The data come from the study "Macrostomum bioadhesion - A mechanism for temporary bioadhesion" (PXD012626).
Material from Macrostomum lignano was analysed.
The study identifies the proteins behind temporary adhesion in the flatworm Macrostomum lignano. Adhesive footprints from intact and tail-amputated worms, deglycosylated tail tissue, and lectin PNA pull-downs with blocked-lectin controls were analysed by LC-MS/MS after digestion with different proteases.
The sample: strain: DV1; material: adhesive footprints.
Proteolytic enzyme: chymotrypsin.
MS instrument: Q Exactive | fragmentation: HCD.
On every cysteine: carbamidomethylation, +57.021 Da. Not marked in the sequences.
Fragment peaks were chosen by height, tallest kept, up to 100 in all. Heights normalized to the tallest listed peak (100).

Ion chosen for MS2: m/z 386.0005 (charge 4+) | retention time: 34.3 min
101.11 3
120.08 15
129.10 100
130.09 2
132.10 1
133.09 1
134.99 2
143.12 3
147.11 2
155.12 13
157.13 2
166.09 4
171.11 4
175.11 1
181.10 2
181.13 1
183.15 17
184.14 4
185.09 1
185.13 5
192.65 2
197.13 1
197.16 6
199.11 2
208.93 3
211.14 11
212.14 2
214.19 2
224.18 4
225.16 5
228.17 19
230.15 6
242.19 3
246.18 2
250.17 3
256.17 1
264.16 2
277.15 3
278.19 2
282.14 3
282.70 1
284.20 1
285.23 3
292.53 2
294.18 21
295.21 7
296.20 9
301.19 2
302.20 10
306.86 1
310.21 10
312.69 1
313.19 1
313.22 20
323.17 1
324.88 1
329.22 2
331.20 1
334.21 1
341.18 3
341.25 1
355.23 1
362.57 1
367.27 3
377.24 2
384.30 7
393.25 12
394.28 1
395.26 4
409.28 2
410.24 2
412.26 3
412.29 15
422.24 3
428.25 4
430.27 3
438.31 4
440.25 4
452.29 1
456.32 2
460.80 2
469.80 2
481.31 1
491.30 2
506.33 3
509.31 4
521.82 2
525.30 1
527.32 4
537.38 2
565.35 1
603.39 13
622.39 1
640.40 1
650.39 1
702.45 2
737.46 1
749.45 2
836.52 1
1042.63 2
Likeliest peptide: KLAVPTTKVPIVKF [0.99]
PTMs: none
Formula: C75H129N17O17
Precursor error: -1.5 ppm
Intensity explained: 43%
Order taken from the database: K1-L2, P5-K8
Labelled peaks:
m/z 166.09: y_1
m/z 294.18: y_2
m/z 393.25: y_3
m/z 197.13: y_3 2+
m/z 506.33: y_4
m/z 603.39: y_5
m/z 302.20: y_5 2+
m/z 702.45: y_6
m/z 565.35: y_10 2+
m/z 377.24: y_10 3+
m/z 242.19: b_2
m/z 313.22: b_3
m/z 412.29: b_4
m/z 469.80: b_9 2+
m/z 277.15: y_2-NH3
m/z 224.18: b_2-H2O
m/z 225.16: b_2-NH3
m/z 295.21: b_3-H2O
m/z 296.20: b_3-NH3
m/z 394.28: b_4-H2O
m/z 395.26: b_4-NH3
m/z 460.80: b_9-H2O 2+
m/z 101.11: a_1
m/z 214.19: a_2
m/z 285.23: a_3
m/z 384.30: a_4
m/z 284.20: internal-LAV
m/z 310.21: internal-VPI
m/z 313.19: internal-TTK-H2O
m/z 329.22: internal-TKV
m/z 331.20: internal-TTK
m/z 341.25: internal-IVK
m/z 409.28: internal-VPIV
m/z 428.25: internal-PTTK
m/z 430.27: internal-TTKV
m/z 438.31: internal-KVPI
m/z 527.32: internal-PTTKV
m/z 120.08: immonium F